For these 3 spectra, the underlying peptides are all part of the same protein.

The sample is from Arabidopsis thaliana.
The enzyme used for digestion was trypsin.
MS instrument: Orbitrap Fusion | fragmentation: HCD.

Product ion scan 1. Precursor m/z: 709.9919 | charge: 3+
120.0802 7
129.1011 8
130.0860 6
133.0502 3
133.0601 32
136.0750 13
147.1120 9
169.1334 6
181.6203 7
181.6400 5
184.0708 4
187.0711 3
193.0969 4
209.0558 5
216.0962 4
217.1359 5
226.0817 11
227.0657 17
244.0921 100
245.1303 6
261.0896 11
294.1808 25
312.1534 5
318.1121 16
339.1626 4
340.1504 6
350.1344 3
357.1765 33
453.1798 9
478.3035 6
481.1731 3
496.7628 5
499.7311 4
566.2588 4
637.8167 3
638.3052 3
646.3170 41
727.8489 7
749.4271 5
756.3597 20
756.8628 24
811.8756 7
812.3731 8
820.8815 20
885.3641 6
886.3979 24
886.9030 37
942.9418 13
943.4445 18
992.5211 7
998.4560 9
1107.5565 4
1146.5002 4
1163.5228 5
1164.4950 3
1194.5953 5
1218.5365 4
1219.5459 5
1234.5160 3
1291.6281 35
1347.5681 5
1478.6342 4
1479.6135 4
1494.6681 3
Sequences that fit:
1. DQLMEGYPSDQDRDAIFK (confident, 99%)
What each peak is: 120.0802 immonium F, 129.1011 y1-H2O, 130.0860 y1-NH3, 136.0750 immonium Y, 147.1120 y1, 187.0711 EG internal, 216.0962 a2, 217.1359 LM-CO internal, 226.0817 b2-H2O, 227.0657 b2-NH3, 244.0921 b2, 245.1303 LM internal, 261.0896 ME internal, 294.1808 y2, 318.1121 MEG internal, 339.1626 b3-H2O, 340.1504 b3-NH3, 350.1344 EGY internal, 357.1765 b3, 478.3035 y4, 481.1731 MEGY internal, 496.7628 y8++, 646.3170 y11++, 727.8489 y12++, 749.4271 y6, 756.3597 y13++, 756.8628 y13++ M+1, 811.8756 y14-H2O++, 812.3731 y14-NH3++, 820.8815 y14++, 886.3979 y15++, 886.9030 y15++ M+1, 942.9418 y16++, 943.4445 y16++ M+1, 992.5211 y8, 998.4560 y17-NH3++, 1107.5565 y9, 1291.6281 y11, 1494.6681 y13-NH3

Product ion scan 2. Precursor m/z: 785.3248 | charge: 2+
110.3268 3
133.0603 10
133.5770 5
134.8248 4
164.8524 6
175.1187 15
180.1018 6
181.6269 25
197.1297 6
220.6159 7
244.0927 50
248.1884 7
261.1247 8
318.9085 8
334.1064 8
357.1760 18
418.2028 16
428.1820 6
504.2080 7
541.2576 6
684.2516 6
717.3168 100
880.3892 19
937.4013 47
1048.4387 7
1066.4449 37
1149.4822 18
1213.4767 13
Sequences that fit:
1. DQLM[+15.9949]EGYPSDQDR (confident, 99%)
What each peak is: 175.1187 y1, 244.0927 b2, 261.1247 LM[+15.9949] internal, 334.1064 M[+15.9949]EG internal, 357.1760 b3, 418.2028 y3, 504.2080 b4, 717.3168 y6, 937.4013 y8, 1048.4387 y9-H2O, 1066.4449 y9, 1149.4822 y10-CH4SO, 1213.4767 y10

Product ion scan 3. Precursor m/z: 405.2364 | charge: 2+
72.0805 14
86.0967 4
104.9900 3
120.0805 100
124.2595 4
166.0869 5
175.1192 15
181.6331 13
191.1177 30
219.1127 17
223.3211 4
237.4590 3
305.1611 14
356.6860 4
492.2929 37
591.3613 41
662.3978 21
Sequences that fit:
1. FAVGLFR (confident, 98%)
What each peak is: 72.0805 immonium V, 86.0967 immonium L/I, 120.0805 immonium F, 175.1192 y1, 191.1177 a2, 219.1127 b2, 305.1611 y2-NH3, 492.2929 y4, 591.3613 y5, 662.3978 y6

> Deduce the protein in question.
Protein THYLAKOID FORMATION 1, chloroplastic (THF1, Q9SKT0).

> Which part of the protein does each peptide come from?
DQLMEGYPSDQDR (121-133), DQLMEGYPSDQDRDAIFK (121-138), FAVGLFR (203-209).

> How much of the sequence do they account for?
Covered: 25 of 300 residues = 8%.